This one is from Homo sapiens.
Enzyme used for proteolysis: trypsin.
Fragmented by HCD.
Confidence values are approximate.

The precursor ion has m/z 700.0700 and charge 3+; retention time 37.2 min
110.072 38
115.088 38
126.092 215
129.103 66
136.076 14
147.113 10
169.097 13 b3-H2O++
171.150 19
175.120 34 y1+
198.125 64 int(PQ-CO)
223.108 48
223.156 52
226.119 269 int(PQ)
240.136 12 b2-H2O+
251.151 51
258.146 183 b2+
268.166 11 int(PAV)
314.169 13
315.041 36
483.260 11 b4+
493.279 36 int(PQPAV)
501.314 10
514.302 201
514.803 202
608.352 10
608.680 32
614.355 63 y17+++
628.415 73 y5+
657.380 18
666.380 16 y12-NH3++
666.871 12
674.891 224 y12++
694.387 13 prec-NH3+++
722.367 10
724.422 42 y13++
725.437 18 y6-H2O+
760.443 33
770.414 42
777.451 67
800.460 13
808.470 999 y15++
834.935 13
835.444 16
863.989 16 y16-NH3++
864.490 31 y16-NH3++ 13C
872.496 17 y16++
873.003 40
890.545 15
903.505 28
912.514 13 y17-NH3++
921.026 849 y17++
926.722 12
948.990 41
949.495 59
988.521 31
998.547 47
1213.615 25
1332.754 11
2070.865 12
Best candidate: [+42.0106]-SKPQPAVPPRPSADLILNR
Estimated probability: 0.90
Mods: acetylation on the N-terminus | Elemental formula: C93H156N28O27 | Calculated mass: 2097.1695 Da | Precursor mass error: +8.9 ppm | Matched intensity: 65%